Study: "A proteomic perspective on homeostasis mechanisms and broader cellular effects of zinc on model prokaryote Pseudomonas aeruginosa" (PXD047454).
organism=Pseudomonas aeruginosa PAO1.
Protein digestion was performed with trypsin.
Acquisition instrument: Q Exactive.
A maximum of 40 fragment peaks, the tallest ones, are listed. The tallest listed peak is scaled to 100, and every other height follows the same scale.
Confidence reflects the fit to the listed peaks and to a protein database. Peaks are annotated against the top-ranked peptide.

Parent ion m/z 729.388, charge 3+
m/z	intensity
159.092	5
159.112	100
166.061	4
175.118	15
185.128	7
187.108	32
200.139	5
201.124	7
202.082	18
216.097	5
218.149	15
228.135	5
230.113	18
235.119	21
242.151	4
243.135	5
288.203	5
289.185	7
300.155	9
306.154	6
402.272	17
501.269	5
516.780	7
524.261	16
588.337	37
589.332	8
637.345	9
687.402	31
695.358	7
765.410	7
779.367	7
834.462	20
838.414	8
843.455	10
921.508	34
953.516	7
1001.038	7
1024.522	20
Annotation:
218.149: y2
289.185: y3
402.272: y4
588.337: y6
687.402: y7
834.462: y8
921.508: y9
843.455: y16 2+
187.108: b2
501.269: b5
1024.522: b10
200.139: y2-H2O
201.124: y2-NH3
516.780: y10-NH3 2+
159.112: a2
185.128: internal AI
202.082: internal SN
216.097: internal QS
228.135: internal NI
235.119: internal PH
242.151: internal IQ
243.135: internal EL
300.155: internal GEL
306.154: internal PHA
524.261: internal PHAFA
637.345: internal PHAFAI
Call: SVSNIPHAFAIQSFVGELAAK
Match probability: 99%
Close rivals: none in contention
Share of listed intensity explained: 82% | Precursor neutral mass: 2185.142 Da